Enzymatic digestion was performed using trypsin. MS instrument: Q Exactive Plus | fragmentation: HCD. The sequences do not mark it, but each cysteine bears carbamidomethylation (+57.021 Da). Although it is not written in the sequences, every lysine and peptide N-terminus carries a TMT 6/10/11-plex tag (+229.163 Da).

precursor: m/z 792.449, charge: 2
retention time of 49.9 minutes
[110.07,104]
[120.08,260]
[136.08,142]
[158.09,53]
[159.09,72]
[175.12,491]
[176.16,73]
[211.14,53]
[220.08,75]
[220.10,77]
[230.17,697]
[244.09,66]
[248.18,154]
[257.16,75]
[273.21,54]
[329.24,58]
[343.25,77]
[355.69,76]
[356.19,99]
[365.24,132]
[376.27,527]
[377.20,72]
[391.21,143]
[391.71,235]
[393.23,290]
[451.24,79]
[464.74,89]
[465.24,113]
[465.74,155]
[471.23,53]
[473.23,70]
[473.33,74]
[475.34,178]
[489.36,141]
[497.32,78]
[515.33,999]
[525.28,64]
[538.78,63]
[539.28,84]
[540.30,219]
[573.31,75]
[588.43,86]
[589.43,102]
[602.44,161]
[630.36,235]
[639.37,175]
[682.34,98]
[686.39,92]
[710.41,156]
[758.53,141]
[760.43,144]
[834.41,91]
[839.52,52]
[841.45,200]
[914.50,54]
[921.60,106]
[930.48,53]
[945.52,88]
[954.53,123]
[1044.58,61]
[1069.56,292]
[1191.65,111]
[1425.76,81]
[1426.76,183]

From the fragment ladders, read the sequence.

A neutral mass of 1582.883 Da follows from the precursor at m/z 792.449 with charge 2+.

y ions in order from the C-terminus, measured from water plus a proton (19.018):
y1 175.12: +156.10 = R
y ion 515.33: +340.21 = a gap of unknown composition
y ion 630.36: +115.03 = a gap consistent with D
y ion 945.52: +315.16 = a gap of unknown composition
y ion 1044.58: +99.06 = V
y ion 1191.65: +147.07 = F
Intact peptide (MH+) less the final y ion: 392.24 = Y with the terminal +229.16

b ions in order from the N-terminus, measured from a proton (1.007):
b1 393.23: +392.22 = Y with the terminal +229.16
b2 540.30: +147.07 = F
b3 639.37: +99.07 = V
b4 710.41: +71.04 = A
b5 841.45: +131.04 = M
b6 954.53: +113.08 = L/I
b7 1069.56: +115.03 = a gap consistent with D

That gives YFVAML<115.03><340.21>R; these steps do not settle the rest. Each L may be isoleucine.

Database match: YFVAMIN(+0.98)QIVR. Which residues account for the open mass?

Gap 115.03 -> N(+0.98) (115.027)
Gap 340.21 -> QIV (340.211)
The peptide's calculated mass is 1582.874 Da.

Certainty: confident
Ion assignments: y_1 175.12, y_4 515.33, y_5 630.36, y_8 945.52, y_9 1044.58, y_10 1191.65, b_1 393.23, b_2 540.30, b_3 639.37, b_4 710.41, b_5 841.45, b_6 954.53, b_7 1069.56, y_1-NH3 158.09, y_2-NH3 257.16, y_4-H2O 497.32, a_1 365.24, internal N(+0.98)Q 244.09, F immonium 120.08, Y immonium 136.08, cleaved tag 230.17